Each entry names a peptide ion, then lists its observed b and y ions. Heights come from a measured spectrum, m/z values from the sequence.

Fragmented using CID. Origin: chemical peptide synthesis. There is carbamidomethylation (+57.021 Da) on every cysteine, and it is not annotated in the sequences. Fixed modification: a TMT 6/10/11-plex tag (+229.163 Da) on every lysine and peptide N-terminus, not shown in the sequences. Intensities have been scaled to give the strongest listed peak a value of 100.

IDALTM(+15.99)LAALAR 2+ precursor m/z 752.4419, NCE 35
246.156	2	y2+
343.254	19	b1+
359.240	3	y3+
430.277	8	y4+
431.744	3	y8++
458.281	100	b2+
488.286	1	y9++
501.314	6	y5+
529.318	16	b3+
614.398	10	y6+
642.402	22	b4+
761.434	2	y7+
862.482	9	y8+
890.485	8	b6+
975.566	11	y9+
1003.570	5	b7+
1046.603	46	y10+
1074.607	9	b8+
1145.644	9	b9+
1161.630	23	y11+
1258.728	5	b10+
1329.765	7	b11+

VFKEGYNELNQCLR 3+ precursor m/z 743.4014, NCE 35
288.203	2	y2+
329.239	16	b1+
417.286	9	b3++
448.234	8	y3+
476.307	11	b2+
481.807	54	b4++
510.318	19	b5++
576.292	12	y4+
591.850	43	b6++
648.871	46	b7++
690.335	26	y5+
713.393	100	b8++
769.935	41	b9++
803.419	35	y6+
826.956	37	b10++
833.565	2	b3+
876.949	18	y12++
890.985	26	b11++
932.462	12	y7+
950.483	78	y13++
962.608	9	b4+
971.001	22	b12++
1019.629	9	b5+
1027.543	40	b13++
1046.505	19	y8+
1182.692	1	b6+
1209.568	3	y9+
1266.590	26	y10+
1296.735	1	b7+
1395.632	4	y11+
1899.958	1	y13+

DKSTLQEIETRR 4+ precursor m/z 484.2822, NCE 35
175.119	21	y1+
216.638	32	y3++
281.159	4	y4++
311.170	2	y7+++
331.220	1	y2+
337.701	90	y5++
345.197	10	b1+
351.731	5	b2++
395.247	6	b3++
402.222	2	y6++
432.268	14	y3+
445.771	31	b4++
466.251	14	y7++
502.313	42	b5++
522.793	2	y8++
530.644	20	y11+++
561.310	11	y4+
566.342	51	b6++
573.317	9	y9++
587.337	55	b11+++
616.833	27	y10++
630.864	100	b7++
674.394	3	y5+
687.406	13	b8++
751.927	35	b9++
802.451	4	b10++
803.437	6	y6+